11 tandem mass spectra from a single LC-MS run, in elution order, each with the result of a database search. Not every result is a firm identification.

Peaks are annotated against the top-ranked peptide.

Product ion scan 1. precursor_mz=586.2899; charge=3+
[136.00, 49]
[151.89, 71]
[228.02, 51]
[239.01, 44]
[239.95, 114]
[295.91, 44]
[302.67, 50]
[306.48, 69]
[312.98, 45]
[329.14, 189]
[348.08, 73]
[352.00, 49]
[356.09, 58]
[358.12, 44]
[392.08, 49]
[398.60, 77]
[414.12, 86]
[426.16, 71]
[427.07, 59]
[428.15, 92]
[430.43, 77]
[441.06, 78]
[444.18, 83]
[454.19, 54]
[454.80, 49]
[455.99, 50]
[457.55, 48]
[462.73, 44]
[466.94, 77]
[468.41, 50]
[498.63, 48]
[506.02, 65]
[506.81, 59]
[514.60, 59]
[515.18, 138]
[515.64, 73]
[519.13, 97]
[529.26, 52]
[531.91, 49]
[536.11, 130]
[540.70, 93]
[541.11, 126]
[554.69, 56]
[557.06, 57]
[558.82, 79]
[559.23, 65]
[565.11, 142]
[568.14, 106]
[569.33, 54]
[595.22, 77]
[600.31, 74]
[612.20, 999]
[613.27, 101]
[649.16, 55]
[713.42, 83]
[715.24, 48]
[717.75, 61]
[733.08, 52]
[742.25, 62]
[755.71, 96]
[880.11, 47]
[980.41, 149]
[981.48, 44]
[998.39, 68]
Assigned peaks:
* 329.14 = y3 +GPR
* 444.18 = y4 +D
* 515.18 = y5 +A
* 612.20 = y6 +P
* 565.11 = y11^2
* 228.02 = b2 +VK
* 428.15 = b4 +EA
* 998.39 = b10
* 426.16 = y4-H2O
* 595.22 = y6-NH3
* 742.25 = y7-NH3
* 980.41 = b10-H2O
* 613.27 = y6 isotope
* 981.48 = b10-H2O isotope
Peptide candidates: {"VKEAISPDGTM[Oxidation]PADGPR": "99%"}
Error: +1.0 ppm
Intensity explained: 41%
Precursor neutral mass: 1755.848 Da

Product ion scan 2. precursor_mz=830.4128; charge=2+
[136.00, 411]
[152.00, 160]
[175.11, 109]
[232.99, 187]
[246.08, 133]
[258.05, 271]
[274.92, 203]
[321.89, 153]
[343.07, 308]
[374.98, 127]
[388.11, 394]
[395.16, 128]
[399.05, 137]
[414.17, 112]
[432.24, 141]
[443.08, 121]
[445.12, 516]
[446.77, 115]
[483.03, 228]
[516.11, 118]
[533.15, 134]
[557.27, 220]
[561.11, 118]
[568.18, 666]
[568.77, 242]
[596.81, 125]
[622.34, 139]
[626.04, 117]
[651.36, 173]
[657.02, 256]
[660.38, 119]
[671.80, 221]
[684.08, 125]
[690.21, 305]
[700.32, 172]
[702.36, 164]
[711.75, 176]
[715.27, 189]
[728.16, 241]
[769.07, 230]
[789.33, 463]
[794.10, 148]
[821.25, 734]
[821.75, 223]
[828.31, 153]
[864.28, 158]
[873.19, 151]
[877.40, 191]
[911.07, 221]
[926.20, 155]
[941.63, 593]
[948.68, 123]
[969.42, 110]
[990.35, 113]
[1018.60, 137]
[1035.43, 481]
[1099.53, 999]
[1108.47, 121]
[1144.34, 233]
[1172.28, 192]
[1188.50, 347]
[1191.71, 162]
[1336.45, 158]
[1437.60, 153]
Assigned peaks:
* 175.11 = y1 +R
* 246.08 = y2 +A
* 343.07 = y3 +P
* 568.18 = y5 +PQ
* 715.27 = y6 +M[Oxidation]
* 828.31 = y7 +L
* 941.63 = y8 +L
* 1099.53 = y10 +GT
* 258.05 = b2 +QE
* 561.11 = b5 +M[Oxidation]GV
* 388.11 = b3-NH3
* 445.12 = b4-NH3
* 533.15 = a5
* 702.36 = b7-NH3 or y13^2
* 821.25 = parent-H2O^2
Peptide candidates: {"QEM[Oxidation]GVGTLLM[Oxidation]PQPAR": "99%"}
Error: -0.6 ppm
Intensity explained: 37%
Precursor neutral mass: 1658.811 Da

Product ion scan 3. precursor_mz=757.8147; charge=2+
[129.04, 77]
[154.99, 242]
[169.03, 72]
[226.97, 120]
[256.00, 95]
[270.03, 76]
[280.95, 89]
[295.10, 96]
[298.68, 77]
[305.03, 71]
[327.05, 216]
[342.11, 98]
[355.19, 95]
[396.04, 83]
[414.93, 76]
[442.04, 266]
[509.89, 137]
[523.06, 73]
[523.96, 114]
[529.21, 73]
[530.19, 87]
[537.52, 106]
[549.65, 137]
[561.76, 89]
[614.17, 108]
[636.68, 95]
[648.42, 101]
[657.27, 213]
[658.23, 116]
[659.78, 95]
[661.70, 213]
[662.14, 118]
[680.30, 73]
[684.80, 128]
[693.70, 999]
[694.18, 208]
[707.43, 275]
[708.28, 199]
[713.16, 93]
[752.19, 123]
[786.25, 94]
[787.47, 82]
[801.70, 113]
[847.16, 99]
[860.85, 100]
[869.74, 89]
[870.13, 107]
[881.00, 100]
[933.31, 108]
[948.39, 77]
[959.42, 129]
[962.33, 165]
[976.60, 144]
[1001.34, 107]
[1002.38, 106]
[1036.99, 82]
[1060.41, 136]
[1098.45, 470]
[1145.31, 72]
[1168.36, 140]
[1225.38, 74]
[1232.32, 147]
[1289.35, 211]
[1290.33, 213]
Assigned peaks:
* 1060.41 = y8
* 1232.32 = y10 +GD
* 1289.35 = y11 +G
* 693.70 = y12^2 +P
* 129.04 = b2 +GA
* 305.03 = y2-NH3
* 1290.33 = y11 isotope
Peptide candidates: {"GAPGGDDEM[Oxidation]AEFFR": "90%"}
Error: +0.3 ppm
Intensity explained: 21%
Precursor neutral mass: 1513.615 Da

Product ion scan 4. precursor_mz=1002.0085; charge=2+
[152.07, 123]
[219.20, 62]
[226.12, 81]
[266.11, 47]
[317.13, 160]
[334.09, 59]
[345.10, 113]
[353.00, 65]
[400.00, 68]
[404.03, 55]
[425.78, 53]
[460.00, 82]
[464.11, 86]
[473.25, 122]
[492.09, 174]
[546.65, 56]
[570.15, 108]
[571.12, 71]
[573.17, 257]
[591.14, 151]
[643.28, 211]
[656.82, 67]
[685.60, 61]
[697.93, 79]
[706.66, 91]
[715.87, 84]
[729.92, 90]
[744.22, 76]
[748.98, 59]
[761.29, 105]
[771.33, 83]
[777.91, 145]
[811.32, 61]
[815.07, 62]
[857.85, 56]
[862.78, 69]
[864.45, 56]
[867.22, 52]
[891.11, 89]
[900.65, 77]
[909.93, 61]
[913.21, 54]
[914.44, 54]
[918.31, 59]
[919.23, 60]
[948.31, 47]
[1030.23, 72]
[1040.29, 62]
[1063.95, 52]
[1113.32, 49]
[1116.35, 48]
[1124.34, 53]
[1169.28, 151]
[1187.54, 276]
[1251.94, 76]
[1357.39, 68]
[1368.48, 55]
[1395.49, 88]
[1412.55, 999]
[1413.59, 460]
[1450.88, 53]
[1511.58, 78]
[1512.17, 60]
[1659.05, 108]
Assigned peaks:
* 643.28 = y6
* 744.22 = y7 +T
* 914.44 = y9 +VA
* 1116.35 = y11 +SD
* 1187.54 = y12 +A
* 1412.55 = y14 +PQ
* 706.66 = y14^2
* 1511.58 = y15 +V
* 1659.05 = y16 +F
* 345.10 = b4
* 492.09 = b5 +F
* 591.14 = b6 +V
* 226.12 = y2-H2O
* 1395.49 = y14-NH3
* 573.17 = b6-H2O
* 317.13 = a4
* 464.11 = a5
* 1413.59 = y14 isotope
Peptide candidates: {"SSGIFVPQASDVATPSSQPK": "99%"}
Error: +0.9 ppm
Intensity explained: 52%
Precursor neutral mass: 2002.002 Da

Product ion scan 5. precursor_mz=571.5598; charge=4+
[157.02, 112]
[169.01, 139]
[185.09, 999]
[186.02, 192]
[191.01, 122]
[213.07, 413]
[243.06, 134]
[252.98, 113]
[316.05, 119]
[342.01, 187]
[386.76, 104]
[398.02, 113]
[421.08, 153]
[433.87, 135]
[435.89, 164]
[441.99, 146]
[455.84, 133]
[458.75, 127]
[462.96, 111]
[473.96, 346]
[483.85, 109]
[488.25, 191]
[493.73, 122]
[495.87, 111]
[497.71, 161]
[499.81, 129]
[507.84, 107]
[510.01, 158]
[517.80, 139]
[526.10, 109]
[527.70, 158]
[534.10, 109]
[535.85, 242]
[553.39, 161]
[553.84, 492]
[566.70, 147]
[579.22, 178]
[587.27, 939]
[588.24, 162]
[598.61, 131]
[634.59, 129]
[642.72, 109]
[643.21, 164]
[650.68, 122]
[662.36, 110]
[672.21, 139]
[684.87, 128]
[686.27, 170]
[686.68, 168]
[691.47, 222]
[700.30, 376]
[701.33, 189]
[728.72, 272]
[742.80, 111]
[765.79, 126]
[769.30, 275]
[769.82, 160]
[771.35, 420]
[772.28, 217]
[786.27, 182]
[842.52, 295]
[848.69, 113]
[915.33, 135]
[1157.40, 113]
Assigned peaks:
* 488.25 = y4
* 587.27 = y5 +V
* 700.30 = y6 +I
* 771.35 = y7 +A
* 842.52 = y8 +A
* 579.22 = y11^2 +PAF
* 769.30 = y14^2 +HDK
* 213.07 = b2 +VL
* 499.81 = b9^2
* 185.09 = a2
* 588.24 = y5 isotope
* 701.33 = y6 isotope
* 772.28 = y7 isotope
Peptide candidates: {"VLSDM[Oxidation]AIHDKPAFAAIVNQVK": "99%"}
Error: +0.4 ppm
Intensity explained: 38%
Precursor neutral mass: 2282.210 Da

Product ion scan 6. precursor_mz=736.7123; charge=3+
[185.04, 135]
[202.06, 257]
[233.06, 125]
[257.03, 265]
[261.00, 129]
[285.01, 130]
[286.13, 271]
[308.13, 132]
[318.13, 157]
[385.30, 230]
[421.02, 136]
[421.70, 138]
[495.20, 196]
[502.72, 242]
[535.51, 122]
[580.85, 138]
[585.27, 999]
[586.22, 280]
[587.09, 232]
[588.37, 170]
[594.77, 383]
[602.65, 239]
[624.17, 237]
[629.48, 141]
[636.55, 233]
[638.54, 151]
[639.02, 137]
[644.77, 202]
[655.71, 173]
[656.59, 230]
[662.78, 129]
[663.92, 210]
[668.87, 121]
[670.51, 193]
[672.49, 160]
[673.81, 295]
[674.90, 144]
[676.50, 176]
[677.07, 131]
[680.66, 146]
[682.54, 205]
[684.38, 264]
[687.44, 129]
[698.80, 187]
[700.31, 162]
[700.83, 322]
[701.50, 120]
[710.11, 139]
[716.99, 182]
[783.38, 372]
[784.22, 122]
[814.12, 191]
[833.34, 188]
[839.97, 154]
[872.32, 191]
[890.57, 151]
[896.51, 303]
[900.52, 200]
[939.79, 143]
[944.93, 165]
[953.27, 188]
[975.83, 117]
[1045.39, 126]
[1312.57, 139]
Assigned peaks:
* 585.27 = y5
* 684.38 = y6 +V
* 783.38 = y7 +V
* 896.51 = y8 +L
* 495.20 = y13^3
* 202.06 = b2 +SN
* 1312.57 = b11
* 285.01 = b3-H2O
* 586.22 = y5 isotope
* 784.22 = y7 isotope
Peptide candidates: {"SNTYLM[Oxidation]EVDNELVVPVNKK": "90%"}
Error: +0.3 ppm
Intensity explained: 24%
Precursor neutral mass: 2207.115 Da

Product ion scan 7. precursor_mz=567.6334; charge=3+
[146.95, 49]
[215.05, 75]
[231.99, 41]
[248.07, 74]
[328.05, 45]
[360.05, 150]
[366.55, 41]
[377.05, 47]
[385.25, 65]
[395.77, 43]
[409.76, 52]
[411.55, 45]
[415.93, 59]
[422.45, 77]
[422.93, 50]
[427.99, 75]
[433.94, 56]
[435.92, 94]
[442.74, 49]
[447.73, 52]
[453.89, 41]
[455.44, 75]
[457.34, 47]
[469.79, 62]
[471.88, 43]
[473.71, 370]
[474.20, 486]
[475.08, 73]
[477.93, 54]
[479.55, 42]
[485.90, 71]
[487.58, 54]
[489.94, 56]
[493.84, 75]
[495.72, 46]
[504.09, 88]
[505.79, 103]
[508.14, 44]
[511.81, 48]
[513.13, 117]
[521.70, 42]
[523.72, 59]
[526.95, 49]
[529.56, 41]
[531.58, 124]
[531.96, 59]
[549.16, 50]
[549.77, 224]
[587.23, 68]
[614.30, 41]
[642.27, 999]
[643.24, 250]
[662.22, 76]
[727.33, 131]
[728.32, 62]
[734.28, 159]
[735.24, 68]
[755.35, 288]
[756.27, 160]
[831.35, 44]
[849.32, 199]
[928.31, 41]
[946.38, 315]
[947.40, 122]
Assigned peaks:
* 146.95 = y1 +K
* 248.07 = y2 +T
* 377.05 = y3 +E
* 474.20 = y4 +P
* 587.23 = y5 +L
* 734.28 = y6 +F
* 849.32 = y7 +D
* 946.38 = y8 +P
* 473.71 = y8^2
* 385.25 = b3 +RLD
* 513.13 = b5 +AG
* 642.27 = b6 +E
* 755.35 = b7 +I
* 727.33 = b13^2
* 360.05 = y3-NH3
* 831.35 = y7-H2O
* 475.08 = y4 isotope
* 643.24 = b6 isotope
* 735.24 = y6 isotope
* 756.27 = b7 isotope
* 947.40 = y8 isotope
Peptide candidates: {"RLDAGEIPDFLPETK": "50%", "RLDAGELPDFLPETK": "50%"}
Precursor neutral mass: 1699.878 Da

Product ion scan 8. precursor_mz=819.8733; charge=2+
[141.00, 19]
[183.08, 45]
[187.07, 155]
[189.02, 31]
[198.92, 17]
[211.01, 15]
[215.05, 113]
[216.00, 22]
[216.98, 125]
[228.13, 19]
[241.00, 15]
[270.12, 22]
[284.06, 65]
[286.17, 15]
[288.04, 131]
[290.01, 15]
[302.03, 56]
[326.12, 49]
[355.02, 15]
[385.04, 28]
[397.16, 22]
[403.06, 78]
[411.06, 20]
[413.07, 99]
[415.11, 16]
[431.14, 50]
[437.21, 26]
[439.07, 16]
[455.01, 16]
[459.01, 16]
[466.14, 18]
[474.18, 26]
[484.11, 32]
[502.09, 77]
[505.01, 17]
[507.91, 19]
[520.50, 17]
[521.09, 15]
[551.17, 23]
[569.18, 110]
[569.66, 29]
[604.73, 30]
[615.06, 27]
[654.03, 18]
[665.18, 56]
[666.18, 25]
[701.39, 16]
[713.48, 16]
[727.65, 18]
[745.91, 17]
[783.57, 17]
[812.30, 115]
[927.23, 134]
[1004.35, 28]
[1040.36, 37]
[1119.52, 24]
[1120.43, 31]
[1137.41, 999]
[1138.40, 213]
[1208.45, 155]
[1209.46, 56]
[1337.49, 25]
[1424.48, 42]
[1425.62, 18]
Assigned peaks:
* 290.01 = y2 +RD
* 437.21 = y3 +F
* 551.17 = y4 +N
* 665.18 = y5 +N
* 812.30 = y6 +F
* 927.23 = y7 +D
* 1040.36 = y8 +L
* 1137.41 = y9 +P
* 569.18 = y9^2
* 1208.45 = y10 +A
* 604.73 = y10^2
* 1337.49 = y11 +E
* 1424.48 = y12 +S
* 215.05 = b2 +DV
* 302.03 = b3 +S
* 431.14 = b4 +E
* 502.09 = b5 +A
* 1119.52 = y9-H2O
* 1120.43 = y9-NH3
* 284.06 = b3-H2O
* 413.07 = b4-H2O
* 484.11 = b5-H2O
* 187.07 = a2
* 403.06 = a4
* 474.18 = a5
* 666.18 = y5 isotope
* 1138.40 = y9 isotope
* 1209.46 = y10 isotope
* 1425.62 = y12 isotope
Peptide candidates: {"DVSEAPLDFNNFRD": "99%"}
Error: -0.1 ppm
Intensity explained: 75%
Precursor neutral mass: 1637.732 Da

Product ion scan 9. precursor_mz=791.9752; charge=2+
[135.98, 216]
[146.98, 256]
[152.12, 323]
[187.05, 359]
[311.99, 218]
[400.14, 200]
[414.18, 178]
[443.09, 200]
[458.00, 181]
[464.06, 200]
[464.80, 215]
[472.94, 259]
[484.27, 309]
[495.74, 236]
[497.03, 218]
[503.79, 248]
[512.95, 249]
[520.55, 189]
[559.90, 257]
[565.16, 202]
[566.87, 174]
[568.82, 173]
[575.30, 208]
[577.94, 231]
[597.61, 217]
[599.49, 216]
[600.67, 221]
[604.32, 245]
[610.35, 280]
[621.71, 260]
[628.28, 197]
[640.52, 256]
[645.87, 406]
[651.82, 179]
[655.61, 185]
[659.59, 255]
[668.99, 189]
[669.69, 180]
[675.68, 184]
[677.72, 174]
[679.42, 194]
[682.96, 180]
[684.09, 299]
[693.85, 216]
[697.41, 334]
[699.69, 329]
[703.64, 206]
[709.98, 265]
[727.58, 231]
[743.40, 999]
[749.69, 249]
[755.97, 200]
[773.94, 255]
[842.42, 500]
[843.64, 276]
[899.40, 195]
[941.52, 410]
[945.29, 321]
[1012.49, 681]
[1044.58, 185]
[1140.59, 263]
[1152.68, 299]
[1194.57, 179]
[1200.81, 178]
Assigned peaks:
* 146.98 = y1 +K
* 743.40 = y7
* 842.42 = y8 +V
* 941.52 = y9 +V
* 1012.49 = y10 +A
* 1140.59 = y11 +Q
* 443.09 = b4
* 187.05 = a2
* 628.28 = y6-H2O or y12^2
Peptide candidates: {"LTLDQAVVPTSVVLK": "99%"}
Error: +1.1 ppm
Intensity explained: 23%
Precursor neutral mass: 1581.936 Da

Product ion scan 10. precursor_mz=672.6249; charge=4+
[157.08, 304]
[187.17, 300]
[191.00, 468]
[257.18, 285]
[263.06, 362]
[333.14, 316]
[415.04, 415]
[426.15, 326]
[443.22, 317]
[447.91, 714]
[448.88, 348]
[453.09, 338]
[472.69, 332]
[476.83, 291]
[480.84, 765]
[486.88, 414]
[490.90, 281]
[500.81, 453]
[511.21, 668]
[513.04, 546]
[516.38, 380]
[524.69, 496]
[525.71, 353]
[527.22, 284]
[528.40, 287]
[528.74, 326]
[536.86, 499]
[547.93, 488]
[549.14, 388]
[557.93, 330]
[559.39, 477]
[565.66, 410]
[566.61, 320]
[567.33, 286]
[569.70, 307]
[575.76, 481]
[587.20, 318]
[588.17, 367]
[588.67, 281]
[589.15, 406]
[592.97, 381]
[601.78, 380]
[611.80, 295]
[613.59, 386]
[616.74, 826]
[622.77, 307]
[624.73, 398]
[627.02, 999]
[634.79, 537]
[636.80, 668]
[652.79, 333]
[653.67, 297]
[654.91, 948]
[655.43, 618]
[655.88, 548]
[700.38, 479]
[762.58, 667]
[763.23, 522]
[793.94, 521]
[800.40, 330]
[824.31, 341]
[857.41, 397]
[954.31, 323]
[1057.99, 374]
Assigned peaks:
* 516.38 = y4
* 587.20 = y5 +A
* 700.38 = y6 +L
* 490.90 = y13^3
* 157.08 = y1-H2O
* 800.40 = y14^2 or y23^3
Peptide candidates: {"FAAIGDAGTTAIKKPAPDVYLAVLER": "90%"}
Error: +0.4 ppm
Intensity explained: 8%
Precursor neutral mass: 2686.470 Da

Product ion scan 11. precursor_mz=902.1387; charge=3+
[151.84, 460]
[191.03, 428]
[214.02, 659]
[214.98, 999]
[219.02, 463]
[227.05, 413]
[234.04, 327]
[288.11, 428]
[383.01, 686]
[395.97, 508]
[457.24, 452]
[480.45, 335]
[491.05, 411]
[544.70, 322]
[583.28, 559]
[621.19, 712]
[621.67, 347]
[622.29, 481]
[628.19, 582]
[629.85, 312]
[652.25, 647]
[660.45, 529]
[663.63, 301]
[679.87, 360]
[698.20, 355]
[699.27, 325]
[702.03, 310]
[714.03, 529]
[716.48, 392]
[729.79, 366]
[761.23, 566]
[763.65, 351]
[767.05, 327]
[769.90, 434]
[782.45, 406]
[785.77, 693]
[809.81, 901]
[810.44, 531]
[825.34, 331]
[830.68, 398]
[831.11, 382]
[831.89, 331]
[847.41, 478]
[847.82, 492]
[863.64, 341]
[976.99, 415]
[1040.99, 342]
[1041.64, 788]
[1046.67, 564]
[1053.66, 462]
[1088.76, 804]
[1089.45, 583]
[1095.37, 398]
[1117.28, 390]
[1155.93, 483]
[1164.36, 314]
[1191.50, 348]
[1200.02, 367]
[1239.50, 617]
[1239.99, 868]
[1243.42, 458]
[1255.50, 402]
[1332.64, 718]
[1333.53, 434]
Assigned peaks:
* 761.23 = y7
* 1046.67 = y10 +ITA
* 810.44 = y15^2
* 1089.45 = y21^2
* 1239.99 = y24^2 +DDA
* 457.24 = b4
Peptide candidates: {"LLDDAGTVADDRTLTTITASDLLASR": "90%"}
Error: +0.6 ppm
Intensity explained: 12%
Precursor neutral mass: 2703.394 Da

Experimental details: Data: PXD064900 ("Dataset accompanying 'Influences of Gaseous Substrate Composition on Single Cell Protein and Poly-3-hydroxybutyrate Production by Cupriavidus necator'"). The biological source of the sample is Cupriavidus necator H16. Digest: trypsin. Spectrometer: Orbitrap Fusion Lumos. Fragments were measured at unit resolution, so match them within 0.5 m/z.